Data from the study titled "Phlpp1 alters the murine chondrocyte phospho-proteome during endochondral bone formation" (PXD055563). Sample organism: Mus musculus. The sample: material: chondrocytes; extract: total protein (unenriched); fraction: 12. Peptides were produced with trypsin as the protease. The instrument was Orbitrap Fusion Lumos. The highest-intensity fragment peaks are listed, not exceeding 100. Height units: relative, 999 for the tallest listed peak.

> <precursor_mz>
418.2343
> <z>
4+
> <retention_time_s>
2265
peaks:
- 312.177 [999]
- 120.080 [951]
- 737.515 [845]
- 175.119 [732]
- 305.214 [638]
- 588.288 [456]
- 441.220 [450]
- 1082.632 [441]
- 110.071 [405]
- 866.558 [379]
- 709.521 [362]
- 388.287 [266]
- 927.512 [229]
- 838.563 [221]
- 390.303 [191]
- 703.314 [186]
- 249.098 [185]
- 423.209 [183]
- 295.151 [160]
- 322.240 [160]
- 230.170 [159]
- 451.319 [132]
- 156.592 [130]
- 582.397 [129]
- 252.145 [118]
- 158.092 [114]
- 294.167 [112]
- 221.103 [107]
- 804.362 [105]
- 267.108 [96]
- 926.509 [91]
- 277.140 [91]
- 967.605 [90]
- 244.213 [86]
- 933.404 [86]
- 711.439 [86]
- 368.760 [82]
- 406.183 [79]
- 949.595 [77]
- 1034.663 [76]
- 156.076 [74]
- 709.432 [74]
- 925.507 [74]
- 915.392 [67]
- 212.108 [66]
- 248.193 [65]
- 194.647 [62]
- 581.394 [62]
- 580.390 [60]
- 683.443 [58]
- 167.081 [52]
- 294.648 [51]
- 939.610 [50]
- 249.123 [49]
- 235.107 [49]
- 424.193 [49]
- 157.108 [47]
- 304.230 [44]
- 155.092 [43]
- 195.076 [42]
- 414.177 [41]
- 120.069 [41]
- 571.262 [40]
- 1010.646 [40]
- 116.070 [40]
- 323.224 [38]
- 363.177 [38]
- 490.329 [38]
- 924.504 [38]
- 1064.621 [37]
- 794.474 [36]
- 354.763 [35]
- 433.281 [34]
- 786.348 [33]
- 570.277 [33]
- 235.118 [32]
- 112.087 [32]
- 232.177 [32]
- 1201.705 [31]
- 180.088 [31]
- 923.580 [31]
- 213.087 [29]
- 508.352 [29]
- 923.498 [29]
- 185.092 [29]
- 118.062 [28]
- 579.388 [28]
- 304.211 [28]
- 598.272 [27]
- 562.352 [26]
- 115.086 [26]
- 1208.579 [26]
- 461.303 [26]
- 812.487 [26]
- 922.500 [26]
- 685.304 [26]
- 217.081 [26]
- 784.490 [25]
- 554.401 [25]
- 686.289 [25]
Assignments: 175.119: y(1) +R; 312.177: y(2) +H; 156.592: y(2)²⁺; 441.220: y(3) +E; 588.288: y(4) +F; 294.648: y(4)²⁺; 703.314: y(5) +D; 235.107: y(5)³⁺; 804.362: y(6) +T; 933.404: y(7) +E; 737.515: b(1) +[TMTpro]-K[TMTpro]; 866.558: b(2) +E; 967.605: b(3) +T; 1082.632: b(4) +D; 157.108: y(1)-H2O; 158.092: y(1)-NH3; 294.167: y(2)-H2O; 295.151: y(2)-NH3; 423.209: y(3)-H2O; 424.193: y(3)-NH3; 212.108: y(3)-H2O²⁺; 570.277: y(4)-H2O; 571.262: y(4)-NH3; 685.304: y(5)-H2O; 686.289: y(5)-NH3; 786.348: y(6)-H2O; 915.392: y(7)-H2O; 949.595: b(3)-H2O; 1064.621: b(4)-H2O; 709.521: a(1); 838.563: a(2); 939.610: a(3); 217.081: internal TD; 249.098: internal EH-H2O; 267.108: internal EH; 414.177: internal FEH; 110.071: immonium H; 112.087: immonium R-NH3; 120.080: immonium F; 305.214: intact tag
Ranked matches: {"[TMTpro]-K[TMTpro]ETDFEHR": "99%"}
Chemical formula: C61[13C]14H118N16[15N]4O22 | Calculated monoisotopic mass: 1668.9081 Da | Precursor error: +0.0 ppm | Explained intensity: 70% | Bond coverage: 7 of 7 | From protein: ATP-dependent 6-phosphofructokinase, liver type (Pfkl, P12382) | Position in protein: 727-734 | Order not shown by the fragments: none